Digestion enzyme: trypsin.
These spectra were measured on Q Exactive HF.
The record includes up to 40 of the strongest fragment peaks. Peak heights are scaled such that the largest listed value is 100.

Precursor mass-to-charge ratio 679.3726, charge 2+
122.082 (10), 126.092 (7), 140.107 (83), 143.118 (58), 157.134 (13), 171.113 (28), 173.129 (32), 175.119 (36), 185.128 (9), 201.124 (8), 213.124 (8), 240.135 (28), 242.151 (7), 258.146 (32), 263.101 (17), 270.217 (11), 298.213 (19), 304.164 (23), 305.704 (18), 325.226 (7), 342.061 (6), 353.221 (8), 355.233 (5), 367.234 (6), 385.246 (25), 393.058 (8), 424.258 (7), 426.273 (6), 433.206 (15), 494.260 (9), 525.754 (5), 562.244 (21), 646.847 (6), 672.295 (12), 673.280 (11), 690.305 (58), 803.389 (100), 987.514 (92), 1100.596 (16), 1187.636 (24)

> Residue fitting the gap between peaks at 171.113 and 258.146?
A difference of 87.033 is observed; it matches serine (S), residue mass 87.032.

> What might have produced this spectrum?
- GISIK[Propionyl]LQEEER (confidence 0.90)

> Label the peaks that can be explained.
803.389 -> y6, 987.514 -> y7, 690.305 -> y5, 143.118 -> a2, 175.119 -> y1, 258.146 -> b3, 173.129 -> internal IS-CO, 240.135 -> b3-H2O, 171.113 -> b2, 385.246 -> internal SIK[Propionyl], 1187.636 -> y9, 304.164 -> y2, 562.244 -> y4, 298.213 -> internal IK[Propionyl], 1100.596 -> y8, 433.206 -> y3, 672.295 -> y5-H2O, 270.217 -> internal IK[Propionyl]-CO, 673.280 -> y5-NH3, 494.260 -> y7++, 201.124 -> internal IS, 353.221 -> b4-H2O, 242.151 -> internal LQ, 367.234 -> internal SIK[Propionyl]-H2O, 426.273 -> internal K[Propionyl]LQ

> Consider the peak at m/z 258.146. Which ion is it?
m/z 258.146 corresponds to b3, i.e. the first 3 residues (GIS), charge 1+.

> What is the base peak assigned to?
The signal at m/z 803.389 corresponds to y6, namely the last 6 residues (LQEEER), charge 1+.